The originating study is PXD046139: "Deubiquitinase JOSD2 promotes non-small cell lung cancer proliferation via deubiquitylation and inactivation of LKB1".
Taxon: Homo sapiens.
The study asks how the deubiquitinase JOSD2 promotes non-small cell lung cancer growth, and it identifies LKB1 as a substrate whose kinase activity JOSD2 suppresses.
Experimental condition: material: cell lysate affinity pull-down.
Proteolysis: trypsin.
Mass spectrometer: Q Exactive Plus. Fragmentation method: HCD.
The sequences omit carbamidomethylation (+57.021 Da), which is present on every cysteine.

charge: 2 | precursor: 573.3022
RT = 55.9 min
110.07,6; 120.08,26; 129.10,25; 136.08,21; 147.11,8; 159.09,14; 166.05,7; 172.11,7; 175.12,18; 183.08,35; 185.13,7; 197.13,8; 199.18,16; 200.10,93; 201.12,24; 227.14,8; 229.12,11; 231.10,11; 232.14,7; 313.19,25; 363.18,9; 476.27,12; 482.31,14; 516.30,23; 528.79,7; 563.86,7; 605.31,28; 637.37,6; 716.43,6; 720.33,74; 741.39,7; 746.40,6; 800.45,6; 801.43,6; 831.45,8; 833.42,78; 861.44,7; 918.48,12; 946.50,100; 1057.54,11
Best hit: AQLLDELMGR
ID confidence: 99%
Modified residues: none
Calculated mass: 1144.5910 Da
Error: -1.0 ppm
Explained intensity: 66%
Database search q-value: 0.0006
From protein: Luc7-like protein 3 (LUC7L3, O95232)
Protein's organism: Homo sapiens
Fragment assignments: 175.12 y1, 232.14 y2, 363.18 y3, 476.27 y4, 605.31 y5, 720.33 y6, 833.42 y7, 946.50 y8, 200.10 b2, 313.19 b3, 1057.54 y9-NH3, 183.08 b2-NH3, 172.11 a2, 201.12 int LD-CO, 229.12 int LD